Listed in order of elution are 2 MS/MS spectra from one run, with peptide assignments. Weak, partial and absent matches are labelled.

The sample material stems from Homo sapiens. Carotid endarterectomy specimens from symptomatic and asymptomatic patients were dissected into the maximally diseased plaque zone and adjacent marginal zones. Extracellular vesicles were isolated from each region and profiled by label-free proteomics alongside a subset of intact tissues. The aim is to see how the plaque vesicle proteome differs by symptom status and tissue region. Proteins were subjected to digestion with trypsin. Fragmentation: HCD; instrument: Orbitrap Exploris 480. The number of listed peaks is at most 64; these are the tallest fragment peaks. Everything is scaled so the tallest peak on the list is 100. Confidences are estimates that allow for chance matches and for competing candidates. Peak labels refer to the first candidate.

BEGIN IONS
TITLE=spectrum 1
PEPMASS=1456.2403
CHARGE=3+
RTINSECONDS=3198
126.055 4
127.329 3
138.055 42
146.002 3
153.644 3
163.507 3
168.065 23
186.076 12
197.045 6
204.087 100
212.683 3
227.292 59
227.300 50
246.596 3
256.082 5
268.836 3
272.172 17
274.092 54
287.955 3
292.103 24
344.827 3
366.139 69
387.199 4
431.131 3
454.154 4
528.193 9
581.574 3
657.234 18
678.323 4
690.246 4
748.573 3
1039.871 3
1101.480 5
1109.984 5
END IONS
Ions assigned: no ion series assigned
Candidates: no reliable match
Neutral mass: 4365.699 Da

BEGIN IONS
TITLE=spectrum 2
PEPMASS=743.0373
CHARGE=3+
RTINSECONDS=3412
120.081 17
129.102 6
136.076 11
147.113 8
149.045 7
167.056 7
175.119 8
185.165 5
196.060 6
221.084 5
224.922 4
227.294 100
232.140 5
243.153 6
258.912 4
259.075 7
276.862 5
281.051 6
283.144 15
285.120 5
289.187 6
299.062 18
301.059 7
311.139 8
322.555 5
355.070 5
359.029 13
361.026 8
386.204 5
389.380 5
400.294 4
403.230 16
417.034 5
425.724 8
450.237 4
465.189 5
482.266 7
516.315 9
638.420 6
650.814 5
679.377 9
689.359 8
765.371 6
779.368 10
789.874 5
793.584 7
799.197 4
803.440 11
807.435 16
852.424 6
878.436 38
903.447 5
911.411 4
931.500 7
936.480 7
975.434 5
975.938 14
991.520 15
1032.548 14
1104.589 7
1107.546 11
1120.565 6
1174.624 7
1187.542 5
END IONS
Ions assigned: no ion series assigned
Candidates: unidentified
Neutral mass: 2226.090 Da